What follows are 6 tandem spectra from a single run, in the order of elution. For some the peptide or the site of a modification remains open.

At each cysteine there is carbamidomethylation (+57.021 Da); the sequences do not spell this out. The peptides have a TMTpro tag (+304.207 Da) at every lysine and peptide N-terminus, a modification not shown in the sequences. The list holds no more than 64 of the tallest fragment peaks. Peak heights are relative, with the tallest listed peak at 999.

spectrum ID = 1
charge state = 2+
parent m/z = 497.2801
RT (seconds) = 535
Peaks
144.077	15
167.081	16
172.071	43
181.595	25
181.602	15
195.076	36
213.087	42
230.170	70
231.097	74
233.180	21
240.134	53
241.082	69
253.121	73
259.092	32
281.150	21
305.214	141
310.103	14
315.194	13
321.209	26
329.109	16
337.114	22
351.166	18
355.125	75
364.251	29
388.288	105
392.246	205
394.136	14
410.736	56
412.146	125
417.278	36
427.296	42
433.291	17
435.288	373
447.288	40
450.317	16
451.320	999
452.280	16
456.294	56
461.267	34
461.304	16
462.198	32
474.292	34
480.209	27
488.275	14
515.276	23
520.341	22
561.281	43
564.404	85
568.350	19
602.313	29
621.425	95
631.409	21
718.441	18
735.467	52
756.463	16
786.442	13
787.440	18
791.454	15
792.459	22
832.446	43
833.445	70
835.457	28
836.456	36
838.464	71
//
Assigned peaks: -
Ranked matches: unidentified

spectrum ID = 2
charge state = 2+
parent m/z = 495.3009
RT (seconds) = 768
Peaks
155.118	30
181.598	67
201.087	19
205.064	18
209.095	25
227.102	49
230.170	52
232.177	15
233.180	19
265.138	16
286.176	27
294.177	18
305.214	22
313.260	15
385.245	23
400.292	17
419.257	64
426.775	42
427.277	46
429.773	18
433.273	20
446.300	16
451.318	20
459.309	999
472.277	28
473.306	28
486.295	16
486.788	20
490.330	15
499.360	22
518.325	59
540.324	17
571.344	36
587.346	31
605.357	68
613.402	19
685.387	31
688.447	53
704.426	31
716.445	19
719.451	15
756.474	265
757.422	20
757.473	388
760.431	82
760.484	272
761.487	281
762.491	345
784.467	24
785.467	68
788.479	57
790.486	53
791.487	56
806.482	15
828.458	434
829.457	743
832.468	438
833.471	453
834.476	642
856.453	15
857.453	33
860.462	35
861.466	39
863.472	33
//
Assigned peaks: -
Ranked matches: no confident match

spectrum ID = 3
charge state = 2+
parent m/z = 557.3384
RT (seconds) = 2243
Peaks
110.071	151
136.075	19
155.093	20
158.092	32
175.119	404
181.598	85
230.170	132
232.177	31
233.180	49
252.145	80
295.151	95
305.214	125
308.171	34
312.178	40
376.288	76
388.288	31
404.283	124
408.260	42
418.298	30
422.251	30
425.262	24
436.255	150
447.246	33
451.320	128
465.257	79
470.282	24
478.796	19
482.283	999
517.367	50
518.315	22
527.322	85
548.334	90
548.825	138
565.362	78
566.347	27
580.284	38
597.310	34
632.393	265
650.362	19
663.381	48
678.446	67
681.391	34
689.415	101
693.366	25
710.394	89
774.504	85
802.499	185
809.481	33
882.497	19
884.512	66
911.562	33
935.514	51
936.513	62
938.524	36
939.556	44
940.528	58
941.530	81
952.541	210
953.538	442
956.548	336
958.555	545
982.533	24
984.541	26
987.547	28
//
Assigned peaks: 175.12: y1, 312.18: y2, 425.26: y3, 482.28: y4, 597.31: y5, 710.39: y6, 404.28: b1, 517.37: b2, 632.39: b3, 689.42: b4, 802.50: b5, 939.56: b6, 470.28: b6^2+, 158.09: y1-17, 295.15: y2-17, 465.26: y4-17, 580.28: y5-17, 693.37: y6-17, 376.29: a1, 774.50: a5, 911.56: a6, 548.33: prec-18^2+, 548.83: prec-17^2+, 308.17: internal GLH, 110.07: immonium H, 305.21: cleaved tag
Ranked matches:
#1 VLDGLHR, 0.99
Share of listed intensity explained: 51%
Bond coverage: 6 of 6
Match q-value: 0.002
Organism: Mus musculus
Stretches of unproven order: none

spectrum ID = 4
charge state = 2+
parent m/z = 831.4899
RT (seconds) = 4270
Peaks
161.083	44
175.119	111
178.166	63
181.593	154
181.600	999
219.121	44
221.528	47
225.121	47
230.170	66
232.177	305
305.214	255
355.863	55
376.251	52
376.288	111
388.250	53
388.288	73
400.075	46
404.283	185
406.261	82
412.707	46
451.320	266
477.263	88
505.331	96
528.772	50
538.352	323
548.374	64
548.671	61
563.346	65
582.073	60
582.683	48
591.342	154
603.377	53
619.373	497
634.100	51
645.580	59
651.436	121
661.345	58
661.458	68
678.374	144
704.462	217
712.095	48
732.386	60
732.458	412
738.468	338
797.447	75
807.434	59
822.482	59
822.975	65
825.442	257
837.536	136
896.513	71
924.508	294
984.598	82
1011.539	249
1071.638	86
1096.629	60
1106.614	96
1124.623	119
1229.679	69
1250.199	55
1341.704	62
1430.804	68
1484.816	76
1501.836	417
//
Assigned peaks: 451.32: y1, 538.35: y2, 651.44: y3, 837.54: y5, 376.25: b1, 825.44: b5, 1011.54: b7, 1124.62: b8, 807.43: b5-18, 1106.61: b8-18, 797.45: a5, 1096.63: a8, 822.48: prec-18^2+, 822.98: prec-17^2+, 305.21: cleaved tag
Ranked matches:
#1 AFSQSSVLSK, 0.85
#2 AFSQSVSLSK, 0.15
The order of two neighbouring residues is in doubt.
Share of listed intensity explained: 25%
Bond coverage: 5 of 9
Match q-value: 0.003
Stretches of unproven order: F2-S5, S6-V7

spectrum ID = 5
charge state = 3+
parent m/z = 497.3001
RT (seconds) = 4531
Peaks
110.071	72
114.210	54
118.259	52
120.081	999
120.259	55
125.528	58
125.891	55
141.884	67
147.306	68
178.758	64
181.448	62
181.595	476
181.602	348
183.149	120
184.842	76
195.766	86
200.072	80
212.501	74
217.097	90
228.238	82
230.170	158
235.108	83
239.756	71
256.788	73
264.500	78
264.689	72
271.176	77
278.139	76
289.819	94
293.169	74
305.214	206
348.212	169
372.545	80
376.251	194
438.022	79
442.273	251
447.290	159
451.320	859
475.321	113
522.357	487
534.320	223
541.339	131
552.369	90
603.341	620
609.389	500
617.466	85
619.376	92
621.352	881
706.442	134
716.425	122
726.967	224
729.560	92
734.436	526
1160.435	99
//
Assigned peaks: 451.32: y1, 522.36: y2, 609.39: y3, 376.25: b1, 447.29: b2, 534.32: b3, 621.35: b4, 734.44: b5, 603.34: b4-18, 716.43: b5-18, 706.44: a5, 217.10: internal FS-18, 235.11: internal FS, 120.08: immonium F, 305.21: cleaved tag
Ranked matches:
#1 AASSLFSAK, 0.99
Share of listed intensity explained: 59%
Bond coverage: 8 of 8
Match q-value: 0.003
Organism: Mus musculus
Stretches of unproven order: none

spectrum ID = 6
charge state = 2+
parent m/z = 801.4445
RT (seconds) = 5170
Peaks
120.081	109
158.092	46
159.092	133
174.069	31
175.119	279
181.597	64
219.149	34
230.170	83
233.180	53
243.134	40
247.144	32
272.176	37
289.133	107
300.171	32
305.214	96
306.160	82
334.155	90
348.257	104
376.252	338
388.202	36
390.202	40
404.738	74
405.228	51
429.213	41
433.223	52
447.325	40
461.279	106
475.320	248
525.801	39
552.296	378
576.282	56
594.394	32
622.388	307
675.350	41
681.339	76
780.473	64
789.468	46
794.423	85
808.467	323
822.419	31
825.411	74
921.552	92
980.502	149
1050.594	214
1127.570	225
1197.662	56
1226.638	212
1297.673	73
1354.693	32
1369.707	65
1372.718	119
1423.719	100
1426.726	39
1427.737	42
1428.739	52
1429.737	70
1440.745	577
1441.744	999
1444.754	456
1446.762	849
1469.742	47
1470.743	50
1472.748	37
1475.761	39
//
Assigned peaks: 175.12: y1, 306.16: y2, 405.23: y3, 552.30: y4, 681.34: y5, 794.42: y6, 980.50: y7, 1127.57: y8, 1226.64: y9, 376.25: b1, 475.32: b2, 622.39: b3, 808.47: b4, 921.55: b5, 1050.59: b6, 1197.66: b7, 158.09: y1-17, 289.13: y2-17, 388.20: y3-17, 348.26: a1, 447.33: a2, 594.39: a3, 780.47: a4, 219.15: internal VF-28, 243.13: internal IE, 247.14: internal VF, 272.18: internal WI-28, 300.17: internal WI, 334.16: internal FW, 390.20: internal IEF, 429.21: internal WIE, 433.22: internal VFW, 576.28: internal FWIE, 120.08: immonium F, 159.09: immonium W, 305.21: cleaved tag
Ranked matches:
#1 AVFWIEFVMR, 0.99
Share of listed intensity explained: 50%
Bond coverage: 9 of 9
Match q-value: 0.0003
Stretches of unproven order: none

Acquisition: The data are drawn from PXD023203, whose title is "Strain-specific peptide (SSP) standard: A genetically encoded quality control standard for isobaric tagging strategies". Taxonomy: Mus musculus. Experimental condition: material: liver; mixed channels: liver from 8 mouse strains (129S1/SvImJ, A/J, C57BL/6J, CAST/EiJ, NOD/ShiLtJ, NZO/HlLtJ, PWK/PhJ, WSB/EiJ). Proteins were digested with trypsin. Which instrument and fragmentation? Orbitrap Eclipse and HCD.